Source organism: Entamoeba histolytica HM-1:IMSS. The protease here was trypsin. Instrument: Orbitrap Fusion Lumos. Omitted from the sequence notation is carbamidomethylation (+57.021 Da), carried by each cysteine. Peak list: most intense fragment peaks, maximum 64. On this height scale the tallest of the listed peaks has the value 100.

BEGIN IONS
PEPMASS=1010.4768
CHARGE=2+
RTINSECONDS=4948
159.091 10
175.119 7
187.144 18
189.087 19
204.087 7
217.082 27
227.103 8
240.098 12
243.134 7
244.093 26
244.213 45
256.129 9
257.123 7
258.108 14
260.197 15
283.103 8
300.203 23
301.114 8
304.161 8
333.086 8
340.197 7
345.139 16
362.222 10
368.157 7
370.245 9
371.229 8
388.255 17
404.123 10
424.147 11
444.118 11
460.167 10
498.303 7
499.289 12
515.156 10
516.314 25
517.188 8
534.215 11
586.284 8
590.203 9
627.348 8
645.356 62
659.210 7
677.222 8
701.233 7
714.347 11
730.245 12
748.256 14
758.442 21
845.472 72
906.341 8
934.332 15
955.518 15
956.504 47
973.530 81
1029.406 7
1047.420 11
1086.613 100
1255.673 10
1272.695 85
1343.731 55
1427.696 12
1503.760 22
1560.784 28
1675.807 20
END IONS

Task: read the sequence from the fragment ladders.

Precursor at m/z 1010.4768 and 2+, hence neutral mass 2018.939 Da.

From a start of water plus a proton (19.018), the y ions read from the C-terminal end:
y2 260.197: +241.179 = possibly K + L/I (order not shown)
y3 388.255: +128.058 = Q
y4 516.314: +128.059 = Q
y5 645.356: +129.042 = E
y6 758.442: +113.086 = L/I
y7 845.472: +87.030 = S
y8 973.530: +128.058 = Q
y9 1086.613: +113.083 = L/I
y10 1272.695: +186.082 = W
y11 1343.731: +71.036 = A
y12 1503.760: +160.029 = C(+57.02)
y13 1560.784: +57.024 = G
y14 1675.807: +115.023 = D
Step from the last y ion to MH+: 344.14 = a gap, not read here

Take a proton (1.007) as the start and read the b series from the N-terminus:
b2 217.082: +216.075 = possibly D + T, or E + S (order not shown)
b3 345.139: +128.057 = Q
b4 460.167: +115.028 = D
b5 517.188: +57.021 = G
b6 677.222: +160.034 = C(+57.02)
b7 748.256: +71.034 = A
b8 934.332: +186.076 = W
b9 1047.420: +113.088 = L/I

Sequence with mass gaps: [216.075 Da]QDGCAWLQSLEQQ[241.179 Da]. L stands for leucine or isoleucine, which have the same mass.

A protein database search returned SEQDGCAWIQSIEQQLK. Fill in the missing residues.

216.075: SE, 216.075 by calculation
241.179: LK, 241.179 by calculation
Its calculated mass is 2018.937 Da, and the precursor gives 2018.939.

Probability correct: 0.99
Peak identities: 159.09 = immonium W, 189.09 = a2, 217.08 = b2, 240.10 = internal-EQ-H2O, 243.13 = internal-IE, 244.09 = internal-QD, 257.12 = internal-QQ, 258.11 = internal-EQ, 260.20 = y2, 301.11 = internal-QDG, 333.09 = internal-DGC, 345.14 = b3, 370.25 = y3-H2O, 371.23 = y3-NH3, 388.26 = y3, 404.12 = internal-DGCA, 460.17 = b4, 498.30 = y4-H2O, 499.29 = y4-NH3, 516.31 = y4, 517.19 = b5, 627.35 = y5-H2O, 645.36 = y5, 659.21 = b6-H2O, 677.22 = b6, 730.25 = b7-H2O, 748.26 = b7, 758.44 = y6, 845.47 = y7, 906.34 = a8, 934.33 = b8, 955.52 = y8-H2O, 956.50 = y8-NH3, 973.53 = y8, 1029.41 = b9-H2O, 1047.42 = b9, 1086.61 = y9, 1255.67 = y10-NH3, 1272.70 = y10, 1343.73 = y11, 1503.76 = y12, 1560.78 = y13, 1675.81 = y14